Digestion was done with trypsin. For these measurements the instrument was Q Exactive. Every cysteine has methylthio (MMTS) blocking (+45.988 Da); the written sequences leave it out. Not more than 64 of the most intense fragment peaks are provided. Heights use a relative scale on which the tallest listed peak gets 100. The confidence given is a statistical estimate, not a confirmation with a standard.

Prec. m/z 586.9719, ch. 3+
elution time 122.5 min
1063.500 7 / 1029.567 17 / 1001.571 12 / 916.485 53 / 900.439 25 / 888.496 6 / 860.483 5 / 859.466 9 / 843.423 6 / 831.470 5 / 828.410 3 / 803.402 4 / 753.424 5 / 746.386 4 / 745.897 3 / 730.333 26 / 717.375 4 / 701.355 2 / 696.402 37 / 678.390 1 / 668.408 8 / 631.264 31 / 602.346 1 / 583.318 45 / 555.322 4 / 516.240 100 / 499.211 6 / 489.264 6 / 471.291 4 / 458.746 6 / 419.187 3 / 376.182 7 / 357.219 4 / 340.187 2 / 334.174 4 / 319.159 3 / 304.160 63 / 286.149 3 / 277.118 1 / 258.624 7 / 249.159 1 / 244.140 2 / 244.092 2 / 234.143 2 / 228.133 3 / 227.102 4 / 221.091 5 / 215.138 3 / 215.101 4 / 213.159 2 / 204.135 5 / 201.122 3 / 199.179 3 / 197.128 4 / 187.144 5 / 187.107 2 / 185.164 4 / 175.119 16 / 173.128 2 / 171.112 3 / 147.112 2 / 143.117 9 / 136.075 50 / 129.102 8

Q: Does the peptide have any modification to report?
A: No.

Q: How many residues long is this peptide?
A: It has 15 residues.

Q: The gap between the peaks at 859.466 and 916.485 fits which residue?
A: Peak-to-peak difference 57.019; matches glycine (G), residue mass 57.021.

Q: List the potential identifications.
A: SRLPEIYGLVDPDER
Conf.: 99%

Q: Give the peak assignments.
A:
136.075  imm(Y)
143.117  internal GL-CO
171.112  internal GL
175.119  y1+
185.164  internal LV-CO
187.107  internal VD-CO
213.159  internal LV
215.101  internal VD
221.091  internal YG
227.102  internal PE
244.140  b2+
258.624  y4++
286.149  y2-H2O+
304.160  y2+
334.174  internal IYG
340.187  b6-NH3++
357.219  b3+
419.187  y3+
458.746  b8++
499.211  y4-NH3+
516.240  y4+
555.322  a5+
583.318  b5+
631.264  y5+
668.408  a6+
678.390  b6-H2O+
696.402  b6+
730.333  y6+
831.470  a7+
843.423  y7+
859.466  b7+
888.496  a8+
900.439  y8+
916.485  b8+
1001.571  a9+
1029.567  b9+
1063.500  y9+

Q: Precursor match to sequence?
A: Theory gives m/z 586.9722; the error is then -0.5 ppm.

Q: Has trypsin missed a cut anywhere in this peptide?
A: Missed after R2; count 1.

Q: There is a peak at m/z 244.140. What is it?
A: The peak at m/z 244.140 is b2+: the first 2 residues (SR), charge 1+.